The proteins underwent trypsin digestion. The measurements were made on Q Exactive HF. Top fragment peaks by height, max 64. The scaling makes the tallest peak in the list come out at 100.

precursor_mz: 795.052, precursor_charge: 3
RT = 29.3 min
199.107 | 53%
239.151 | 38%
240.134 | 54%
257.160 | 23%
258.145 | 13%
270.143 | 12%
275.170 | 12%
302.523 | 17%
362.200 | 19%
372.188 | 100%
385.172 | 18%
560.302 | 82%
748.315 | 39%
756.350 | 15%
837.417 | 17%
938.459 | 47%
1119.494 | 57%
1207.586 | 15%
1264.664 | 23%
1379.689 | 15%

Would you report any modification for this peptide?
No, none.

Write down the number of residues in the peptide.
The peptide is 21 residues long.

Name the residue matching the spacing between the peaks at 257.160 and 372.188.
They sit 115.028 apart, and that matches aspartate (D) (residue mass 115.027).

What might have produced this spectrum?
{"KQDPATDTFDPTKTNYPTSQK": 0.99}

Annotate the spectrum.
275.170 -> y2 | 362.200 -> y3 | 560.302 -> y5 | 837.417 -> y7 | 938.459 -> y8 | 1264.664 -> y11 | 1379.689 -> y12 | 257.160 -> b2 | 372.188 -> b3 | 756.350 -> b7 | 1119.494 -> b10 | 258.145 -> y2-NH3 | 239.151 -> b2-H2O | 240.134 -> b2-NH3 | 199.107 -> PT internal | 270.143 -> PAT internal | 385.172 -> DPAT internal

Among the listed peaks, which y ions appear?
y2, y3, y5, y7, y8, y11 and y12.